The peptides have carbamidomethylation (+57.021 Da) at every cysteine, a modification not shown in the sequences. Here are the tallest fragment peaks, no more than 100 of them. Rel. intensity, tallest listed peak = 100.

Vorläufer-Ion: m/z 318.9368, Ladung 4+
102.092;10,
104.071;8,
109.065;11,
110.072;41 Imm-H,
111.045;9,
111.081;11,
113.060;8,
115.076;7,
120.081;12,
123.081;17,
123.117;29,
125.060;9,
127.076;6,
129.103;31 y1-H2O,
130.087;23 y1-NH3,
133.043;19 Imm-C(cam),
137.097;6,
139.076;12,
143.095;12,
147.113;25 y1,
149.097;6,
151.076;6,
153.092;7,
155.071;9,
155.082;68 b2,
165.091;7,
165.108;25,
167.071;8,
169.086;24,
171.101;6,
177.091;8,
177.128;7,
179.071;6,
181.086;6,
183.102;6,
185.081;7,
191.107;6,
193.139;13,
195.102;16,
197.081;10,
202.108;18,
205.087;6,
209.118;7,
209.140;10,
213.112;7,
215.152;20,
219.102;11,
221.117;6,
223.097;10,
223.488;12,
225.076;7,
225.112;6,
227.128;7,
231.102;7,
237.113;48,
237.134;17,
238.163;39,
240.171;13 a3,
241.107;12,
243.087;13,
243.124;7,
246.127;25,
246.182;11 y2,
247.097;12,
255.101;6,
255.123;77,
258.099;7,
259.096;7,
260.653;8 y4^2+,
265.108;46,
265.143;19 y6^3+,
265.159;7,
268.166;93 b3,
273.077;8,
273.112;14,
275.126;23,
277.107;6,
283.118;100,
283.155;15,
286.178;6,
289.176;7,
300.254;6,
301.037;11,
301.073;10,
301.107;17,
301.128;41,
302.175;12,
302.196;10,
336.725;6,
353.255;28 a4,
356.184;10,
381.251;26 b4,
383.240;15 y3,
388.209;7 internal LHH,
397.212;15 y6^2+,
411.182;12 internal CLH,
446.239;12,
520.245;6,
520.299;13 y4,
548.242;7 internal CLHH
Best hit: PGLLVCLHHVK (99%)
Molecular formula: C58H97N17O13S | Mass error: +0.7 ppm | Intensity explained: 30% | Observed mass: 1271.718 Da | Order not fixed by the main ion series: P1-G2, C6-L7

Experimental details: The biological source of the sample is Homo sapiens. Sample conditions: strain: U2OS; material: cells; treatment: MG132 (proteasome inhibitor); dose: 10 µM; time: 4 h; medium: DMEM with 10% fetal bovine serum; extract: diGly (K-ε-GG) antibody enrichment; fraction: pool P2. The digestion used trypsin. The instrument in this experiment was Q Exactive; ions were fragmented by HCD.